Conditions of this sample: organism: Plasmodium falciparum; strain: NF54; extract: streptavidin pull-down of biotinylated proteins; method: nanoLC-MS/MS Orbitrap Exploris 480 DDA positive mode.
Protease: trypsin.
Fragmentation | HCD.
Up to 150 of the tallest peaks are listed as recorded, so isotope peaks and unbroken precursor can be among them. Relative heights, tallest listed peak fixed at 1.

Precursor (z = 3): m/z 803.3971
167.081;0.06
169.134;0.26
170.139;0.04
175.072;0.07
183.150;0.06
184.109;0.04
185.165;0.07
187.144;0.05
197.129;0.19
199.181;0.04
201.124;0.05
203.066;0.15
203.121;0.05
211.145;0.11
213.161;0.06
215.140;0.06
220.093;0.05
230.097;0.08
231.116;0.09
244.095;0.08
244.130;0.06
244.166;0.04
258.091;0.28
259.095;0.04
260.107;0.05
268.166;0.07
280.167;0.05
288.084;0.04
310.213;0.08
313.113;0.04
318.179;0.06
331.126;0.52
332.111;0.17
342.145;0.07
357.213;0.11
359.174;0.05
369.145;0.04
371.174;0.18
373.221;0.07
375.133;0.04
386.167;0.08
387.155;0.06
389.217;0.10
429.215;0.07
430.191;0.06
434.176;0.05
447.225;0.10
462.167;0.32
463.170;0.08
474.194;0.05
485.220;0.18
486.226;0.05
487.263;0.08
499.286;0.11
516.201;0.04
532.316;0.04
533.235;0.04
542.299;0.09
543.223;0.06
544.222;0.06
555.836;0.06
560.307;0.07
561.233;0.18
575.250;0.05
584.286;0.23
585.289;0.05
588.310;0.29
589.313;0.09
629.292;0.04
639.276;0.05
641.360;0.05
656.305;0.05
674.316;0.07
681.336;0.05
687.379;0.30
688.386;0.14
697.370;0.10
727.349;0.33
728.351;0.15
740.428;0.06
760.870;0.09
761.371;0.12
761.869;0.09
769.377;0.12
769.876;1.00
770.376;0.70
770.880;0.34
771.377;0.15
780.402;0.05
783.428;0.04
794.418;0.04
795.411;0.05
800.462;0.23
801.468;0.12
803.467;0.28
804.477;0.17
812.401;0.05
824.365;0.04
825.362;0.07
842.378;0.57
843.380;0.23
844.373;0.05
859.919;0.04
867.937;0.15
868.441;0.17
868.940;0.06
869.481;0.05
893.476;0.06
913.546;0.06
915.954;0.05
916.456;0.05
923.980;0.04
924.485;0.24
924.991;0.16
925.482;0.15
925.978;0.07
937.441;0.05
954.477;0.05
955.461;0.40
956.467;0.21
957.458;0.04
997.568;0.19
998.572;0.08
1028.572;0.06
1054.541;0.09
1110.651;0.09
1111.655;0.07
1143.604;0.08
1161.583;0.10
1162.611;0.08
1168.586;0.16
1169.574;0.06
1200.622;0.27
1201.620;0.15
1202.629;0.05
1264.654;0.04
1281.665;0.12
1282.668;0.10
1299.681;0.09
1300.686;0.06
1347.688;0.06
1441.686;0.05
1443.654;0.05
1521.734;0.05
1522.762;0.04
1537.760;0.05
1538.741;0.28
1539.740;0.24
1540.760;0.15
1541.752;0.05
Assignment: SDQMVLPVPC[+57.0215]LNVIN[+0.9840]GGSHAGNK
Match probability: 99%
Modifications: carbamidomethylation on C10 and deamidation on N15
Chemical formula: C101H166N30O34S2
Calculated monoisotopic mass: 2407.1624 Da
Precursor mass error: +2.9 ppm
Intensity explained: 61%
Cleavages seen: 15 of 22
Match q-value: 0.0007
Residues the ladder does not order: S1-D2, P7-V8, G16-H19, G21-K23
Peak identities:
- internal-PV-CO, 169.134
- internal-PV-CO isotope, 170.139
- a2, 175.072
- internal-LP-CO, 183.150
- internal-VL-CO, 185.165
- internal-PV, 197.129
- b2, 203.066
- internal-MV-CO, 203.121
- internal-LP, 211.145
- internal-VL, 213.161
- internal-PC[+57.0215]-CO, 230.097
- internal-MV, 231.116
- internal-DQ, 244.095
- y2-NH3, 244.130
- internal-PC[+57.0215], 258.091
- internal-PC[+57.0215] isotope, 259.095
- internal-QM, 260.107
- internal-VLP, 310.213
- b3-H2O, 313.113
- y3, 318.179
- b3, 331.126
- internal-QMV, 359.174
- internal-PC[+57.0215]L, 371.174
- internal-DQM, 375.133
- y4, 389.217
- b4, 462.167
- b4 isotope, 463.170
- internal-PC[+57.0215]LN, 485.220
- internal-PC[+57.0215]LN isotope, 486.226
- b5-H2O, 543.223
- b5, 561.233
- internal-PC[+57.0215]LNV, 584.286
- internal-PC[+57.0215]LNV isotope, 585.289
- b6-H2O, 656.305
- b6, 674.316
- internal-PC[+57.0215]LNVI, 697.370
- y8, 727.349
- y8 isotope, 728.351
- y15-H2O++, 760.870
- y15-NH3++, 761.371
- y15-NH3++ isotope, 761.869
- y15++, 769.876
- y15++ isotope, 770.376
- y15++ 2nd isotope, 770.880
- y15++ 3rd isotope, 771.377
- y9-H2O, 824.365
- y9-NH3, 825.362
- y9, 842.378
- y9 isotope, 843.380
- y17++, 867.937
- y17++ isotope, 868.441
- y17++ 2nd isotope, 868.940
- y18-NH3++, 915.954
- y18-NH3++ isotope, 916.456
- y18++, 924.485
- y18++ isotope, 924.991
- y10-H2O, 937.441
- y10, 955.461
- y10 isotope, 956.467
- y11, 1054.541
- y12, 1168.586
- y13-NH3, 1264.654
- y13, 1281.665
- y13 isotope, 1282.668
- y14, 1441.686
- y15-NH3, 1521.734
- y15, 1538.741
- y15 isotope, 1539.740